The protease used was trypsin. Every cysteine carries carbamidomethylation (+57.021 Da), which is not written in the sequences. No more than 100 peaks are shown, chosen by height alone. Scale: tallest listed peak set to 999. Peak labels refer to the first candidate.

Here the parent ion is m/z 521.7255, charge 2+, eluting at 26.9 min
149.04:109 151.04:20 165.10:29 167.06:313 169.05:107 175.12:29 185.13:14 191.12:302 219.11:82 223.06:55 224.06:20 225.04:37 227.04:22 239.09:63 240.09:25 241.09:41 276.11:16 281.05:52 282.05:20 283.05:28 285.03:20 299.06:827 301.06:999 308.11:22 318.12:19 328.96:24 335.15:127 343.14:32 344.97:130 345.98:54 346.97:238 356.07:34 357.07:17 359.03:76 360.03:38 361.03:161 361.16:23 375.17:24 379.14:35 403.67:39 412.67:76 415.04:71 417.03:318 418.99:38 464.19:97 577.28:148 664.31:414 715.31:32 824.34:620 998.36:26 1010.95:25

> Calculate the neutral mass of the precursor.
Take the m/z, subtract 1.00728, multiply what remains by 2, and you get 1041.436 Da.

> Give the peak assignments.
175.12 [y1 +R] | 335.15 [y2 +C] | 464.19 [y3 +E] | 577.28 [y4 +L] | 664.31 [y5 +S] | 824.34 [y6 +C] | 412.67 [y6^2] | 219.11 [b2 +AF] | 379.14 [b3 +C] | 318.12 [y2-17] | 403.67 [y6-18^2] | 191.12 [a2] | 343.14 [int. CSL-18] | 361.16 [int. CSL]

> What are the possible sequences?
AFCSLECR (prob. 0.99)

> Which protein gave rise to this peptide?
FCS-Like Zinc finger 5 (FLZ5, Q8VY80), residues 103 to 110 (not unique: other genes encoding it, 6).

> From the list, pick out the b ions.
b2 and b3.